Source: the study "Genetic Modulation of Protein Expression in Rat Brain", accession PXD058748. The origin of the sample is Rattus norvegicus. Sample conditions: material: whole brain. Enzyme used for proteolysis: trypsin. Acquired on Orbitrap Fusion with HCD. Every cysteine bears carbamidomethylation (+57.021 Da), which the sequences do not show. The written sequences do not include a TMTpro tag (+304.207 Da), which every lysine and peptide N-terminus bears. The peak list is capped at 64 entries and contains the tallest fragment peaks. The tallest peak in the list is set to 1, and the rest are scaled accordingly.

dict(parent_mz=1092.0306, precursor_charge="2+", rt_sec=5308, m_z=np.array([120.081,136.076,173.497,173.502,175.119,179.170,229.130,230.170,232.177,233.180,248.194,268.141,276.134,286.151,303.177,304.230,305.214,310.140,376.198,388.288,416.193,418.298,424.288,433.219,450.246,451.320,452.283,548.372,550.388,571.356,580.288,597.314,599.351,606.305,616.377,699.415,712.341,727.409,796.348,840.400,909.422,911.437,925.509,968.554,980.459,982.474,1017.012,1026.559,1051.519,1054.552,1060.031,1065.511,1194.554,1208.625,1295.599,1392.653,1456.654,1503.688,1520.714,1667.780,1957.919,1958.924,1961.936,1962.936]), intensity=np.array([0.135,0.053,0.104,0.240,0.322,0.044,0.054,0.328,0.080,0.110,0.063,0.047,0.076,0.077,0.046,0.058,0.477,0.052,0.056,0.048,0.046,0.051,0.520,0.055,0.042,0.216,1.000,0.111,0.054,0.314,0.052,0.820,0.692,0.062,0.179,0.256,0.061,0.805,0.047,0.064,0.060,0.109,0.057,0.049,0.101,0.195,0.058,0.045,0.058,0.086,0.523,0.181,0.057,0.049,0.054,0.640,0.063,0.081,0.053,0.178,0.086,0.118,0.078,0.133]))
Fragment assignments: {"y1 +R": 175.119, "y2 +Q": 303.177, "y3 +F": 450.246, "y4 +F": 597.314, "y5 +D": 712.341, "y6 +Q": 840.400, "y7 +A": 911.437, "y8 +A": 982.474, "y12": 1456.654, "b1 +F": 452.283, "b2 +F": 599.351, "b3 +Q": 727.409, "b5 +PT": 925.509, "b6 +E": 1054.552, "y2-NH3": 286.151, "y3-NH3": 433.219, "y4-NH3": 580.288, "y9-CH4SO": 1065.511, "y10-CH4SO": 1194.554, "y11-CH4SO": 1295.599, "y12-CH4SO": 1392.653, "y13-CH4SO": 1520.714, "y14-CH4SO": 1667.780, "b8-CH4SO": 1208.625, "a1": 424.288, "a2": 571.356, "a3": 699.415, "a6": 1026.559, "prec-CH4SO++": 1060.031, "internal FQ": 276.134, "imm F": 120.081, "cleaved tag": 305.214}
Shortlist: {"FFQPTEM[+15.9949]AAQDFFQR": "98%"}
PTMs: oxidation on M7
Theoretical neutral mass: 2182.0478 Da
Intensity explained: 73%
Backbone bonds with an ion: 13 of 14
From protein: AP-2 complex subunit alpha (Ap2a1, A0A8I6A4J2)